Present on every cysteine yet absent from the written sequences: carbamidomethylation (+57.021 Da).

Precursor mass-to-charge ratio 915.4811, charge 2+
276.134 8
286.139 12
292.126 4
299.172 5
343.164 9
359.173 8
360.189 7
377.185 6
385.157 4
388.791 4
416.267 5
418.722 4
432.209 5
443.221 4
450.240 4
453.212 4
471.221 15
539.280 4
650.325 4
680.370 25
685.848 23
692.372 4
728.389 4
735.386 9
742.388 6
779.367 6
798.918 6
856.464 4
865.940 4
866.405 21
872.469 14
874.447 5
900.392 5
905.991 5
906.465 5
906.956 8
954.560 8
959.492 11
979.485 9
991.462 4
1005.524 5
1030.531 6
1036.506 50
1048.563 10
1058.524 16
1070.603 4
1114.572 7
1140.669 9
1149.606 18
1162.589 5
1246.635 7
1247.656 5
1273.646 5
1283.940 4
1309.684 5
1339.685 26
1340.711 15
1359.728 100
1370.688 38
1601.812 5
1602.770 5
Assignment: GDIGQPLLGLSEAEFQR, probability 90%
Mods: none
Matched intensity: 49%
Backbone bonds with an ion: 10 of 16
From protein: Non-ribosomal peptide synthase MxaA (MXAN_4525, Q1D3T0)
Location: 1215-1231
Taxon: Myxococcus xanthus
Precursor neutral mass: 1828.948 Da
Order not shown by the fragments: G1-I3, P6-L7, A13-E14, F15-R17
Assignments: 450.240: y3, 650.325: y5, 779.367: y6, 866.405: y7, 979.485: y8, 1036.506: y9, 1149.606: y10, 1359.728: y12, 680.370: y12 2+, 286.139: b3, 343.164: b4, 471.221: b5, 735.386: y13-H2O 2+, 453.212: b5-H2O, 1162.589: b12-H2O, 906.465: parent-H2O 2+, 906.956: parent-NH3 2+, 276.134: internal-FQ, 299.172: internal-IGQ
Apparently also in the isolation window: SEGSVPGWASPMLDGALR/2 at m/z 915.44, with 872.469: y8, 959.492: y9, 1030.531: y10, 1370.688: y13

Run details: The sample was prepared from Myxococcus xanthus DK 1622. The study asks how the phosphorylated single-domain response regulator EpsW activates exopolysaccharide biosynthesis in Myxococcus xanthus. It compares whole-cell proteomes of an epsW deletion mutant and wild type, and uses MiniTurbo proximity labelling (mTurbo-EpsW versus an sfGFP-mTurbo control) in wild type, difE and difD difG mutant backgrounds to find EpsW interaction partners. Conditions of this sample: strain: DK1622 background; material: cells. The enzyme used for digestion was trypsin. Instrument and fragmentation method: Orbitrap Exploris 480, HCD.